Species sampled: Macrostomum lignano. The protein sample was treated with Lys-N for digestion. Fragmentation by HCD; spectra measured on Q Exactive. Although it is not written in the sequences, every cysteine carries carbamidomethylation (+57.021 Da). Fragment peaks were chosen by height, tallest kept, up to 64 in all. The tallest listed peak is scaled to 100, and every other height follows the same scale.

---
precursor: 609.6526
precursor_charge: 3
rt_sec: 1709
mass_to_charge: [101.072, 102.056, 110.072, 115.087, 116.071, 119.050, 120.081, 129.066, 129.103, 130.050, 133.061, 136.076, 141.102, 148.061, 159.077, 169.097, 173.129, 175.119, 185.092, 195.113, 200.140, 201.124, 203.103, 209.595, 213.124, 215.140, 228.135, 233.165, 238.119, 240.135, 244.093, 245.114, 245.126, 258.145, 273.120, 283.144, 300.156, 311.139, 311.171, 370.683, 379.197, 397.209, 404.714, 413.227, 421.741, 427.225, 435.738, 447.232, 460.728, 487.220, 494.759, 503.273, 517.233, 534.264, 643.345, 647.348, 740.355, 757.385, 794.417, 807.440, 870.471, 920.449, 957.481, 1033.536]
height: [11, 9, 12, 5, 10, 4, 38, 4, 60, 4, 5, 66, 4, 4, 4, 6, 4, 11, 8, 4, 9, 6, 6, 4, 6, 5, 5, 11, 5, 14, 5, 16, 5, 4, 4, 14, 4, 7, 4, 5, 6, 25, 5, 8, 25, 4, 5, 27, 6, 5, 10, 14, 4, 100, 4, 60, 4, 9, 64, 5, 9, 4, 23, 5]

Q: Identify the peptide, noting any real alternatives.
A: KEKQENIYFISGQSR
Confidence in the match: firm
Could also be: none

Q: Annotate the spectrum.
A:
| m/z | ion |
|---|---|
| 534.264 | y5 |
| 136.076 | Imm-Y |
| 794.417 | y7 |
| 647.348 | y6 |
| 120.081 | Imm-F |
| 447.232 | y4 |
| 957.481 | y8 |
| 283.144 | internal YF-CO |
| 240.135 | b2-H2O |
| 175.119 | y1 |
| 101.072 | Imm-Q |
| 200.140 | internal NI-CO |
| 870.471 | b7 |
| 757.385 | b6 |
| 102.056 | Imm-E |
| 311.139 | internal YF |
| 201.124 | internal IS |
| 379.197 | b6²⁺ |
| 244.093 | internal EN |
| 370.683 | b6-NH3²⁺ |
| 435.738 | b7²⁺ |
| 245.126 | y2-NH3 |
| 1033.536 | b8 |
| 228.135 | internal NI |
| 517.233 | y5-NH3 |
| 258.145 | b2 |
| 427.225 | b7-NH3²⁺ |
| 740.355 | b6-NH3 |
| 273.120 | internal SGQ |
| 643.345 | b5 |
| 173.129 | internal IS-CO |

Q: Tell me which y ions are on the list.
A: y1, y4, y5, y6, y7 and y8.

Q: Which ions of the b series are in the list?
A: b2, b5, b6, b7 and b8.

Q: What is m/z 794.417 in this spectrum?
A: m/z 794.417: y7, the last 7 residues (FISGQSR), charge 1+.